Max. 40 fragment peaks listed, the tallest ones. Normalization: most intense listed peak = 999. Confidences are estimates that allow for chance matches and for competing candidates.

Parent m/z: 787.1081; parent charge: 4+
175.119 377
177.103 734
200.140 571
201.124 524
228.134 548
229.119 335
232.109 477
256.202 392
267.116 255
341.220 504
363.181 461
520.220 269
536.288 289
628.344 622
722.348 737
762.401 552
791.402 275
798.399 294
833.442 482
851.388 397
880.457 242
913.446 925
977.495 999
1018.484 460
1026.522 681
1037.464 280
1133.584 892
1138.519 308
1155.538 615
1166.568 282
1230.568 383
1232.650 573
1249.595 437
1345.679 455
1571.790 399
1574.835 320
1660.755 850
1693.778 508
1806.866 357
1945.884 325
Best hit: (cam)-FWEVISDEHGIDPTGSYHGDSDLQLDR 0.20 / FWE(cam)VISDEHGIDPTGSYHGDSDLQLDR 0.15 / something unlisted 0.65
The fragments leave the site open.
Precursor neutral mass: 3144.403 Da
Labelled peaks for the leading candidate:
- y1+, 175.12
- a1+, 177.10
- a2+, 363.18
- b3+, 520.22
- y9+, 1018.48
- y10-NH3+, 1138.52
- y10+, 1155.54
- y15+, 1660.76
- y18+, 1945.88

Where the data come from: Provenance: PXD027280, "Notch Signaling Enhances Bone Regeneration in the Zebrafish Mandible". The sample is from Danio rerio. Sample details: material: regenerating mandible tissue. Protein cleavage by trypsin. Acquired on Q Exactive HF. Note that fragments of known charge are reported as if singly charged.